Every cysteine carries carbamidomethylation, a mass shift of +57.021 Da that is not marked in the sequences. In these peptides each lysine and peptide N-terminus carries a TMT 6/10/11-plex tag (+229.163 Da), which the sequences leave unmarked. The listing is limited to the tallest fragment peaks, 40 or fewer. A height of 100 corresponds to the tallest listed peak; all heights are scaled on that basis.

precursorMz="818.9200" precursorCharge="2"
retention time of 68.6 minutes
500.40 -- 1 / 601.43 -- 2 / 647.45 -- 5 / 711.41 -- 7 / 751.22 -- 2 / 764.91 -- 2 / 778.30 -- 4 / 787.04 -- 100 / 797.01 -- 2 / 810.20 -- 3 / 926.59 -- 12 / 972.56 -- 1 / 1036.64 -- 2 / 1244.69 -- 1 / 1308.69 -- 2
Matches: {"VGNTPLDM[Oxidation]NQFR": 0.90}
PTMs: oxidation on M8
Theoretical neutral mass: 1635.8242 Da
Error: +0.8 ppm
Intensity explained: 20%
Backbone bonds with an ion: 4 of 11
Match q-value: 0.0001
Protein: Peroxisomal carnitine O-octanoyltransferase (CROT, Q9UKG9)
Stretches of unproven order: G2-N3, P5-D7, M8-R12
What each peak is: 500.40 is b3, 601.43 is b4, 711.41 is y5, 810.20 is precursor-H2O++, 926.59 is b7, 1036.64 is y8, 1308.69 is y11

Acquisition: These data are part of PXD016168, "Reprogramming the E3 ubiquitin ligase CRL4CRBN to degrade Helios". Origin (species): Homo sapiens. Experimental condition: run type: fraction series; strain: Jurkat; material: cells; health: T-cell acute lymphoblastic leukemia cell line; time: 4 hours; tmt channels: vehicle (DMSO) x3, ALV1 1 µM, ALV2 1 µM; fraction: 19. The digesting enzyme was trypsin. The instrument was Orbitrap Fusion Lumos, and the fragmentation method was CID. Fragment tolerance: 0.5 m/z.